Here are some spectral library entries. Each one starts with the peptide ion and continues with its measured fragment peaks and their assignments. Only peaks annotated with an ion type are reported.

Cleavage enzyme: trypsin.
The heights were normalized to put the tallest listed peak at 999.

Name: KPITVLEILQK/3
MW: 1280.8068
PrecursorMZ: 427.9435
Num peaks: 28
129.102 40 y1-H2O
147.113 29 y1
211.145 27 int. PI
215.139 51 int. IT
226.156 54 b2
242.150 67 int. LQ
243.134 102 int. LE
257.161 100 y2-H2O
258.145 134 y2-NH3
275.171 94 y2
294.181 64 int. PIT-H2O
312.192 68 int. PIT
321.229 134 b3-H2O
339.240 173 b3
356.218 66 int. LEI
388.256 236 y3
411.259 57 int. PITV
422.278 134 b4-H2O
440.286 238 b4
501.341 316 y4
511.360 47 a5
521.344 234 b5-H2O
539.356 999 b5
612.373 160 y5-H2O
630.384 448 y5
634.431 36 b6-H2O
652.441 211 b6
781.483 215 b7
Estimated confidence: 99%